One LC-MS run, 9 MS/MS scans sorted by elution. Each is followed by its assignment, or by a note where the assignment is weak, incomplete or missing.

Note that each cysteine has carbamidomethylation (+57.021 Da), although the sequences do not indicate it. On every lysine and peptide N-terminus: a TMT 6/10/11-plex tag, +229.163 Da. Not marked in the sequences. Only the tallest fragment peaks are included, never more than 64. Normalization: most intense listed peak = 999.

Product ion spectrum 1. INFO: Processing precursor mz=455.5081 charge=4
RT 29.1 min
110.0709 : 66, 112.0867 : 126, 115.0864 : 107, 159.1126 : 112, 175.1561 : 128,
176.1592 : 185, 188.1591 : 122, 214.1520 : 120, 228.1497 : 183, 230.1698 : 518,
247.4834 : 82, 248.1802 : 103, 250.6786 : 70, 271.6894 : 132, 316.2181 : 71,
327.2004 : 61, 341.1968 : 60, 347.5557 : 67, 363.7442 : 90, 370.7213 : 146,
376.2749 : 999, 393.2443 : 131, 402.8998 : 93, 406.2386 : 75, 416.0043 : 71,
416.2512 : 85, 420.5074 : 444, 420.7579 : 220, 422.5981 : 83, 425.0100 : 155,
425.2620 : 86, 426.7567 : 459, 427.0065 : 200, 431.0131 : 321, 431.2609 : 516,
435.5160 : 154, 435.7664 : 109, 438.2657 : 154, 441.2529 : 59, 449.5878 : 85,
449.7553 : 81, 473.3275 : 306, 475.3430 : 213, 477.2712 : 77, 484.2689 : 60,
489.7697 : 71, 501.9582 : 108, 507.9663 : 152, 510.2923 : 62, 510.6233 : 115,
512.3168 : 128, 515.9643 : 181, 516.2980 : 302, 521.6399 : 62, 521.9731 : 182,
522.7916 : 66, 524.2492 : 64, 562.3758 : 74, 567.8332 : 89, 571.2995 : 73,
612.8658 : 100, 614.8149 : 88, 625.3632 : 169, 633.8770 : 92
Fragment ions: 376.2749 y1; 473.3275 y2; 363.7442 y4²⁺; 347.5557 y7³⁺; 633.8770 y9²⁺; 512.3168 y7-NH3²⁺; 625.3632 y9-NH3²⁺; 228.1497 b2-H3PO4²⁺; 341.1968 b4-H3PO4²⁺; 431.0131 parent-H3PO4⁴⁺; 112.0867 imm R-NH3; 230.1698 intact tag; 431.2609 parent-H3PO4⁴⁺+i
Possible identities:
* S[+79.9663]RPETGRPRPK (0.98)

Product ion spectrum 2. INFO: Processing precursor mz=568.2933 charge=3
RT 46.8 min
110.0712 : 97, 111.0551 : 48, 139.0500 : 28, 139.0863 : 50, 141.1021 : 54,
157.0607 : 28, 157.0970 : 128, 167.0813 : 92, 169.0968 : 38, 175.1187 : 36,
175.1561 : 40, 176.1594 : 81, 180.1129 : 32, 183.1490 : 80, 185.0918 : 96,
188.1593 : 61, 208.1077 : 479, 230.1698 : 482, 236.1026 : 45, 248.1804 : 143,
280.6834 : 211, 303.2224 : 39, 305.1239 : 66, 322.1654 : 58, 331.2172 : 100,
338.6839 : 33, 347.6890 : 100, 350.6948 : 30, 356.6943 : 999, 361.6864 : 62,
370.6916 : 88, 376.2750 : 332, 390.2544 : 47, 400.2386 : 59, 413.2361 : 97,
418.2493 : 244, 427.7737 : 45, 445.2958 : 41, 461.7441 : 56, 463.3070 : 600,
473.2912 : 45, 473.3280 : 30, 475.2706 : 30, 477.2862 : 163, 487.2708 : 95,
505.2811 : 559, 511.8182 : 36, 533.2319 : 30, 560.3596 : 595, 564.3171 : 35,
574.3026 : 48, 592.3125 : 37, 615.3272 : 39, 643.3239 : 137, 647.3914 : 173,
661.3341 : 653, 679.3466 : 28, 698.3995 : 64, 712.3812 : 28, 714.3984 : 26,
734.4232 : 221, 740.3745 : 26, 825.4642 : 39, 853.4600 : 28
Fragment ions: 376.2750 y1; 463.3070 y2; 560.3596 y3; 280.6834 y3²⁺; 647.3914 y4; 734.4232 y5; 331.2172 b1; 418.2493 b2; 505.2811 b3; 592.3125 b4; 445.2958 y2-H2O; 400.2386 b2-H2O; 487.2708 b3-H2O; 574.3026 b4-H2O; 661.3341 b5-H3PO4; 303.2224 a1; 390.2544 a2; 477.2862 a3; 564.3171 a4; 157.0970 int SP-CO; 167.0813 int SP-H2O; 185.0918 int SP; 230.1698 intact tag
Possible identities:
* TSSSS[+79.9663]PLSSPSK (0.98)

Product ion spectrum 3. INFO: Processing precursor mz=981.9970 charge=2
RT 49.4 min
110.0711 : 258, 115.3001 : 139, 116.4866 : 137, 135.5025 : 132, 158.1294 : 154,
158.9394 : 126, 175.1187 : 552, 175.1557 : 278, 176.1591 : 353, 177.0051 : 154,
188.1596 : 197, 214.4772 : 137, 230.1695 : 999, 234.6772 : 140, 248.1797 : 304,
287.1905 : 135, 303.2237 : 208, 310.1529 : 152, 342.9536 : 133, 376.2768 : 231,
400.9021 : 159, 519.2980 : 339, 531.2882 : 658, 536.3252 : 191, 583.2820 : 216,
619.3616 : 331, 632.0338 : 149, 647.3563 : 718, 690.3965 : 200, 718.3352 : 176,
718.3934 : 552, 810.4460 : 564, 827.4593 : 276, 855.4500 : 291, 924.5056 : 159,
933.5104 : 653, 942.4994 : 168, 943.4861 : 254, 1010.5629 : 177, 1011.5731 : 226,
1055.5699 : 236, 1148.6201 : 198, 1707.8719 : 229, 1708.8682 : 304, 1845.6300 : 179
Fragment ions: 175.1187 y1; 531.2882 y5; 519.2980 b3; 647.3563 b4; 718.3934 b5; 855.4500 b6; 1055.5699 b8; 810.4460 y8-H3PO4; 1010.5629 y10-H3PO4; 303.2237 a1; 619.3616 a4; 690.3965 a5; 827.4593 a6; 110.0711 imm H; 230.1695 intact tag
Possible identities:
* TTSQAHSLPLS[+79.9663]PASTR (0.99)

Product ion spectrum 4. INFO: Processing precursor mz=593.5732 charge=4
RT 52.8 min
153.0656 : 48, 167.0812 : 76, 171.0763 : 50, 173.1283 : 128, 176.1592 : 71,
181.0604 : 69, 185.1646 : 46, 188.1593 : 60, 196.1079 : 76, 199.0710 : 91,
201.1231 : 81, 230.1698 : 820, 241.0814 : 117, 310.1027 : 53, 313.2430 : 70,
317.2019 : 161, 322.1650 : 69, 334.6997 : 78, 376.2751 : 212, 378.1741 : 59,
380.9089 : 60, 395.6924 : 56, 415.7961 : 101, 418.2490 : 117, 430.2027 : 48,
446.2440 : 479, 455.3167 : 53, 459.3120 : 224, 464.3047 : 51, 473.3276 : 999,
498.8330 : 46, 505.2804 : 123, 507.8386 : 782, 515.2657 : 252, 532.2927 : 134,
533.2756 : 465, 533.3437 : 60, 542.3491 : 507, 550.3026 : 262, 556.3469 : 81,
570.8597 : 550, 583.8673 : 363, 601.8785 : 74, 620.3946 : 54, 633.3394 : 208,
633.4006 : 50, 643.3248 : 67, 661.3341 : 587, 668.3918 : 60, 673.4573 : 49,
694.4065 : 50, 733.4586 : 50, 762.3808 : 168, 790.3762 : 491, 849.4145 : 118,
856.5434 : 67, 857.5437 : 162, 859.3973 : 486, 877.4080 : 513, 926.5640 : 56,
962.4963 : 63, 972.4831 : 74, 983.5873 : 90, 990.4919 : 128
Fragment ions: 376.2751 y1; 473.3276 y2; 415.7961 y3²⁺; 459.3120 y4²⁺; 507.8386 y5²⁺; 317.2019 b1; 446.2440 b2; 533.2756 b3; 661.3341 b4; 790.3762 b5; 877.4080 b6; 990.4919 b7; 455.3167 y2-H2O; 498.8330 y5-H2O²⁺; 542.3491 y6-H3PO4²⁺; 515.2657 b3-H2O; 643.3248 b4-H2O; 859.3973 b6-H2O; 972.4831 b7-H2O; 418.2490 a2; 505.2804 a3; 633.3394 a4; 762.3808 a5; 849.4145 a6; 962.4963 a7; 173.1283 int SL-CO; 201.1231 int SL; 230.1698 intact tag
Possible identities:
* SESQESLVTS[+79.9663]PSKPK (0.95)

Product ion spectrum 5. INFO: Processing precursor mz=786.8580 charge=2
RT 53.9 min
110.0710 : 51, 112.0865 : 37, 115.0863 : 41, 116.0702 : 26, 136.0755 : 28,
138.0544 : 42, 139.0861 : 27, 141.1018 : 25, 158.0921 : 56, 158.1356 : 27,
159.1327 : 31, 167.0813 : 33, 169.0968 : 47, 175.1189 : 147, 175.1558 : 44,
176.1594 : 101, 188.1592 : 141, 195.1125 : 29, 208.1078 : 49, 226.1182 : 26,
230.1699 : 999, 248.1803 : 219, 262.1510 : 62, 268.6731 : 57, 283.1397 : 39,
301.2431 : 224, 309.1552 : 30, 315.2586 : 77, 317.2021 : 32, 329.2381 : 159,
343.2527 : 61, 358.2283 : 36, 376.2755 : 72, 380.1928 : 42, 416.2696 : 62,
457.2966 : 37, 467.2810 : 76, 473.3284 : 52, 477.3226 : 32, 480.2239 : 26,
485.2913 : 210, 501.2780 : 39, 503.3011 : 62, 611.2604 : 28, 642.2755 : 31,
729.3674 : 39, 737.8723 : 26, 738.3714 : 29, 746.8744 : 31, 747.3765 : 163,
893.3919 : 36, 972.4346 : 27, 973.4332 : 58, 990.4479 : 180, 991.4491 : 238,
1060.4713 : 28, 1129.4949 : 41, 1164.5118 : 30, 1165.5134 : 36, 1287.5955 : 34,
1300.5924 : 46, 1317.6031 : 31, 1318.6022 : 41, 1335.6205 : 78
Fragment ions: 175.1189 y1; 262.1510 y2; 480.2239 y4; 611.2604 y5; 893.3919 y8; 990.4479 y9; 329.2381 b1; 416.2696 b2; 158.0921 y1-NH3; 972.4346 y9-H2O; 485.2913 b3-H3PO4; 301.2431 a1; 737.8723 parent-H3PO4²⁺; 283.1397 int PNA; 309.1552 int PPN; 380.1928 int PPNA; 642.2755 int PPNAMM; 112.0865 imm R-NH3; 230.1699 intact tag; 738.3714 parent-H3PO4²⁺+i
Possible identities:
* VSS[+79.9663]PPNAMMSSR (0.99)

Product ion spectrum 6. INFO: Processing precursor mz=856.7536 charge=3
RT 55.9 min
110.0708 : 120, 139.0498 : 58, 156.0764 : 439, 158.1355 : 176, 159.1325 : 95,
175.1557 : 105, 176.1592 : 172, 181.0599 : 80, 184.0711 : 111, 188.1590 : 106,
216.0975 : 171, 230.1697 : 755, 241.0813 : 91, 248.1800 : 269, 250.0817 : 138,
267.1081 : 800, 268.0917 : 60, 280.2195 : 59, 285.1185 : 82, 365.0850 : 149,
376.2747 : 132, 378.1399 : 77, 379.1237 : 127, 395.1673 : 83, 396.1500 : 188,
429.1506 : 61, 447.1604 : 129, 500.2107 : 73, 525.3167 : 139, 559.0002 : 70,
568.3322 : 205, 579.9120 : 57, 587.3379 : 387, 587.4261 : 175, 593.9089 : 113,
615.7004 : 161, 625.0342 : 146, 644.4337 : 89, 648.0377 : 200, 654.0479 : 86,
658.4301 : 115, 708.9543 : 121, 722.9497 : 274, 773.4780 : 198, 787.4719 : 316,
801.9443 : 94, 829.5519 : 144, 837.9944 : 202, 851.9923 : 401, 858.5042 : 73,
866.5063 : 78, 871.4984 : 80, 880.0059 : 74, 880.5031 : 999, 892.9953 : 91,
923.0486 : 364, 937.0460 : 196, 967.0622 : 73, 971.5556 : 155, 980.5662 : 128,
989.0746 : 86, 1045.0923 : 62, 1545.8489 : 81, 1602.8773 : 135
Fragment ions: 587.4261 b1; 230.1697 intact tag
Possible identities:
* KLTDS[+79.9663]PGLFS[+79.9663]AQDTSLNR (0.25)
* KLT[+79.9663]DS[+79.9663]PGLFSAQDTSLNR (0.15)

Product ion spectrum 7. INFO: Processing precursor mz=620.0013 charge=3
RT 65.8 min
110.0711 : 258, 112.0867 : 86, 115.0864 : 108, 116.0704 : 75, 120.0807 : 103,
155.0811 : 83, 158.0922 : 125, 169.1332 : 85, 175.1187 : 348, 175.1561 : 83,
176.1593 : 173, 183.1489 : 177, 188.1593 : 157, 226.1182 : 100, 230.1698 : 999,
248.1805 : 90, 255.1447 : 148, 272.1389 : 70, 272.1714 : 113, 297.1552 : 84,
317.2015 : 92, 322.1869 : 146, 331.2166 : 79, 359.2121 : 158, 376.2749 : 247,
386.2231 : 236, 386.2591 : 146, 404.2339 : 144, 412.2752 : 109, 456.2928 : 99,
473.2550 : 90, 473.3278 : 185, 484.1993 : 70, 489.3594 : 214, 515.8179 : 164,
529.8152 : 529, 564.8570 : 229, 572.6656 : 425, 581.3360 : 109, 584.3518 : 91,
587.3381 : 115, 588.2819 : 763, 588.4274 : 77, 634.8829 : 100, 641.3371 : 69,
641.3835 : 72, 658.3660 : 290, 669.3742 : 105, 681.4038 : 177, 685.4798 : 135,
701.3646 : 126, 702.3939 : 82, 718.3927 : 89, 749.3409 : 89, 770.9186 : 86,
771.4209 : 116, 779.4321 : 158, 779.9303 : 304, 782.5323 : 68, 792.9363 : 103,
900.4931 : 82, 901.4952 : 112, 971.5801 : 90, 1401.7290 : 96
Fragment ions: 175.1187 y1; 322.1869 y2; 359.2121 b1; 473.2550 b2; 588.2819 b3; 701.3646 b4; 529.8152 b5²⁺; 634.8829 b7²⁺; 158.0922 y1-NH3; 702.3939 y6-H3PO4; 331.2166 a1; 587.3381 parent-H3PO4³⁺; 112.0867 imm R-NH3; 120.0807 imm F; 230.1698 intact tag
Possible identities:
* ENDIKPLTS[+79.9663]FR (0.75)
* ENDIKPLT[+79.9663]SFR (0.25)

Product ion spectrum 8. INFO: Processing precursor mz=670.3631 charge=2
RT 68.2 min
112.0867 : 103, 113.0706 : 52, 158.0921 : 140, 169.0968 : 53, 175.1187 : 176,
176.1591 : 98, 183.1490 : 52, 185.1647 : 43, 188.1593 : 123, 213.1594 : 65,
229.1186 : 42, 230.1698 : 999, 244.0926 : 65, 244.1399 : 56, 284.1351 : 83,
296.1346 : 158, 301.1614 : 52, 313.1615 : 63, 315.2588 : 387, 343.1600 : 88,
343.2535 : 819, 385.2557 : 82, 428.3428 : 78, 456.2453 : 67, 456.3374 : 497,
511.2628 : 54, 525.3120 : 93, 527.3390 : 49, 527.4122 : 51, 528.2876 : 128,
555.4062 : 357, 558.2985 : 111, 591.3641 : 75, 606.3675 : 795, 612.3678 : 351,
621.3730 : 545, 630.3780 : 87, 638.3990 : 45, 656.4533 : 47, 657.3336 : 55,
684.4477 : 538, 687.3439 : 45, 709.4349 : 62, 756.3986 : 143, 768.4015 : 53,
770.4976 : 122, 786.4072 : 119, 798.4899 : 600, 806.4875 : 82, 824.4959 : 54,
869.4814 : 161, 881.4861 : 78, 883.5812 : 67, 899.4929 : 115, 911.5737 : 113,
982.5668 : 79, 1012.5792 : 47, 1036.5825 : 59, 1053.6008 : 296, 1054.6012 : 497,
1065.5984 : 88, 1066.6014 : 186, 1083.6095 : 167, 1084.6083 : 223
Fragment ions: 175.1187 y1; 343.2535 b1; 456.3374 b2; 555.4062 b3; 684.4477 b4; 798.4899 b5; 911.5737 b6; 158.0921 y1-NH3; 244.1399 y2-H3PO4; 558.2985 y5-H3PO4; 687.3439 y6-H3PO4; 786.4072 y7-H3PO4; 899.4929 y8-H3PO4; 315.2588 a1; 428.3428 a2; 527.4122 a3; 656.4533 a4; 770.4976 a5; 883.5812 a6; 621.3730 parent-H3PO4²⁺; 185.1647 int IV-CO; 213.1594 int IV; 229.1186 int VE; 244.0926 int EN; 343.1600 int VEN; 456.2453 int IVEN; 112.0867 imm R-NH3; 230.1698 intact tag
Possible identities:
* LIVENLSS[+79.9663]R (0.90)
* LIVENLS[+79.9663]SR (0.05)

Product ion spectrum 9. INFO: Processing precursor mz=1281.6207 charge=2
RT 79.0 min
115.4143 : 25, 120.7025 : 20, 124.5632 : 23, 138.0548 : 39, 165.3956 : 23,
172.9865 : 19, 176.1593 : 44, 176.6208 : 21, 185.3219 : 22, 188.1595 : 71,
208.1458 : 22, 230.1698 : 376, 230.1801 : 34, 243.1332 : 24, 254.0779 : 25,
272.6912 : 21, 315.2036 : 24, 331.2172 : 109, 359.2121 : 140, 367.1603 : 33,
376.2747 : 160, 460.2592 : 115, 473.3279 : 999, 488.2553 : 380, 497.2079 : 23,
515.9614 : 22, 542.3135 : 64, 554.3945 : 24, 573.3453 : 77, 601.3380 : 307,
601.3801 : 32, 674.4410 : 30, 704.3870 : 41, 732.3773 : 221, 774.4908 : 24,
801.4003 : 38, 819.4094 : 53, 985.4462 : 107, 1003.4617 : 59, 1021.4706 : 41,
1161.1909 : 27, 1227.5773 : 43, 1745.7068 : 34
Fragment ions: 376.2747 y1; 473.3279 y2; 774.4908 y5; 359.2121 b1; 488.2553 b2; 601.3380 b3; 732.3773 b4; 819.4094 b5; 1021.4706 b7; 801.4003 b5-H2O; 1003.4617 b7-H2O; 331.2172 a1; 460.2592 a2; 573.3453 a3; 704.3870 a4; 243.1332 int EL; 230.1698 intact tag
Possible identities:
* EELMSSDLEETAGS[+79.9663]TSIPK (0.65)
* EELMSSDLEET[+79.9663]AGSTSIPK (0.30)

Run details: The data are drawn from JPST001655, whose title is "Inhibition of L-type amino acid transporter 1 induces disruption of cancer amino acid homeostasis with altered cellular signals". Organism: Homo sapiens. Digestion protease: trypsin. The measurements were made on Q Exactive.